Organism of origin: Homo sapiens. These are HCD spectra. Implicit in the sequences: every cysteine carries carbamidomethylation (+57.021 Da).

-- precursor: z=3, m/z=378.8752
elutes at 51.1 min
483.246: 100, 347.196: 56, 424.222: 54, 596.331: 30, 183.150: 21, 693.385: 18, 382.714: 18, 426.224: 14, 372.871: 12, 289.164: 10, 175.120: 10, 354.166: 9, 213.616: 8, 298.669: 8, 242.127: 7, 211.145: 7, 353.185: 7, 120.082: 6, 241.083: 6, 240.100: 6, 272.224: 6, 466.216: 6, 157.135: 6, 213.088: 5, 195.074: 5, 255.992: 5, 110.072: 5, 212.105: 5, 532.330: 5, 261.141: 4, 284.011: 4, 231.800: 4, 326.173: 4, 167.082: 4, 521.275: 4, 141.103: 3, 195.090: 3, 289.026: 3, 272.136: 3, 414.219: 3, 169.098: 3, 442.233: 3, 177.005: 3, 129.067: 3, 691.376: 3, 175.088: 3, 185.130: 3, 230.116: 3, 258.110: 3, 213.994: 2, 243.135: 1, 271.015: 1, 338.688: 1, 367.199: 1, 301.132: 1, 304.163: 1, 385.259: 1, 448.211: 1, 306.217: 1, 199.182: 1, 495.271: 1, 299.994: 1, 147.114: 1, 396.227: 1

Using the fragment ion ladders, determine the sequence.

For the precursor at m/z 378.8752 in charge state 3+, the neutral mass is 1133.604 Da.

y series (read from the C-terminus; start 19.018, water plus a proton):
y1 175.120: +156.102 = R
y2 289.164: +114.044 = N
y3 426.224: +137.060 = H
y4 483.246: +57.022 = G
y5 596.331: +113.085 = L/I
y6 693.385: +97.054 = P
Difference between MH+ and the last y ion: 441.23 = a gap of unknown composition

b series, read from the N-terminus, starting from a proton (1.007):
b2 258.110: +257.103 = a gap that may be A + W, or C(+57.02) + P, or E + Q (this step gives no order)
b4 442.233: +184.123 = a gap that may be A + L/I (this step gives no order)

Partial sequence: (257.103 Da)(184.123 Da)PLGHNR. L = Leu or Ile.

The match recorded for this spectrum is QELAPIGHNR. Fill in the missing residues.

257.103 Da is QE, whose residues add up to 257.101.
184.123 Da is LA, whose residues add up to 184.121.
The peptide's calculated mass is 1133.594 Da.

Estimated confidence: 99%
Identified fragments: imm(H) (110.072) | internal-AP-CO (141.103) | internal-LA-CO (157.135) | internal-AP (169.098) | y1 (175.120) | internal-PI-CO (183.150) | internal-LA (185.130) | internal-GH (195.090) | internal-PI (211.145) | y3++ (213.616) | a2 (230.116) | b2-H2O (240.100) | b2-NH3 (241.083) | y4++ (242.127) | internal-EL (243.135) | b2 (258.110) | y2-NH3 (272.136) | y2 (289.164) | y5++ (298.669) | y6++ (347.196) | b3-H2O (353.185) | b3-NH3 (354.166) | precursor-H2O+++ (372.871) | y7++ (382.714) | b4-H2O (424.222) | y3 (426.224) | b4 (442.233) | y4-NH3 (466.216) | y4 (483.246) | y9-NH3++ (495.271) | b5-H2O (521.275) | y5 (596.331) | y6 (693.385)